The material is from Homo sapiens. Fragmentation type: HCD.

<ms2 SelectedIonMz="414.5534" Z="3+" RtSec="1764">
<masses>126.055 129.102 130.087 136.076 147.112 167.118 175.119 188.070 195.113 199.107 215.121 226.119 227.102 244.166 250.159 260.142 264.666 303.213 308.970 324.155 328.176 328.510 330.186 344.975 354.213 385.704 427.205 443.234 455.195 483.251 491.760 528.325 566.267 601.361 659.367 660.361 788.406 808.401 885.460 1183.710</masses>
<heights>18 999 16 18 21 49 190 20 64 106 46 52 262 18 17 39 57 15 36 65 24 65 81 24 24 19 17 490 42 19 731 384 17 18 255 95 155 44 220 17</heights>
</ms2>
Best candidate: MKPPEMPQKR (confidence 99%)
Mods: none | Elemental formula: C53H92N16O14S2 | Mass error: -2.9 ppm | Explained intensity: 69% | Backbone bonds with an ion: 7 of 9 | Source protein: Forkhead box protein R2 (FOXR2, Q6PJQ5) | Precursor neutral mass: 1240.638 Da | Order not fixed by the main ion series: M1-K2, P7-Q8
Ions assigned: y1 (175.119), y2 (303.213), y4 (528.325), y4²⁺ (264.666), y5 (659.367), y5²⁺ (330.186), y6 (788.406), y7 (885.460), y7²⁺ (443.234), y8²⁺ (491.760), y8³⁺ (328.176), b2 (260.142), y6-H2O²⁺ (385.704), y8-NH3²⁺ (483.251), b5-NH3 (566.267), PP-CO internal (167.118), PP internal (195.113), PE-CO internal (199.107), PQ internal (226.119), PE internal (227.102), PPE internal (324.155), PQK internal (354.213), PPEM internal (455.195)